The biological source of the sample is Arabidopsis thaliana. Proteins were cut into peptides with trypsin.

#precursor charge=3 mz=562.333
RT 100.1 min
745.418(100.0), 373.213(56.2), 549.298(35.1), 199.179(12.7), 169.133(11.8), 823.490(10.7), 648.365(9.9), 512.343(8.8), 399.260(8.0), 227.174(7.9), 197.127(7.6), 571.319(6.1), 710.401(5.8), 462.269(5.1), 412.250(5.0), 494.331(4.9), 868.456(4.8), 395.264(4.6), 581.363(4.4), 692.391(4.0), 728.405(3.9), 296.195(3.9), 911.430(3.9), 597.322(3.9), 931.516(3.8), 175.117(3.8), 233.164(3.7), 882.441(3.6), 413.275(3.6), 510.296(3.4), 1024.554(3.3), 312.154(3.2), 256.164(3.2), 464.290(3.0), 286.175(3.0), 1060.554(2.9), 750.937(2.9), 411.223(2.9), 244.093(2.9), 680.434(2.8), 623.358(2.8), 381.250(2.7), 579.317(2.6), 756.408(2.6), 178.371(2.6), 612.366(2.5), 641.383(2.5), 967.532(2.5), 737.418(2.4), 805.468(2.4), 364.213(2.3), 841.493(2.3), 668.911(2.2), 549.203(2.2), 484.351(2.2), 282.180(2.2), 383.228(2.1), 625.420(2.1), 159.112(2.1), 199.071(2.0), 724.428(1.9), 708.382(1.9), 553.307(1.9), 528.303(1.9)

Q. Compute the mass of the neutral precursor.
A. 1683.977 Da [(m/z − 1.00728) × 3].

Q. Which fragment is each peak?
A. 175.117 -> y1, 462.269 -> y4, 549.298 -> y5, 648.365 -> y6, 745.418 -> y7, 373.213 -> y7++, 931.516 -> y9, 1060.554 -> y10, 227.174 -> b2, 413.275 -> b4, 512.343 -> b5, 625.420 -> b6, 841.493 -> b8, 364.213 -> y7-H2O++, 296.195 -> b3-H2O, 395.264 -> b4-H2O, 494.331 -> b5-H2O, 823.490 -> b8-H2O, 199.179 -> a2, 484.351 -> a5, 169.133 -> int VP-CO, 197.127 -> int VP, 286.175 -> int SVV, 383.228 -> int SVPV, 399.260 -> int LSVV

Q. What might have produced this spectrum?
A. ILSVVLESVPVSSSIR (confident)

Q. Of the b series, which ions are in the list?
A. b2, b4, b5, b6 and b8.

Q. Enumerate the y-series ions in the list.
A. y1, y4, y5, y6, y7, y9 and y10.

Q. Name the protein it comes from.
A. Transcription regulator (NOT1, F4HVV6), residues 585 to 600 (other genes whose proteins hold it: 3).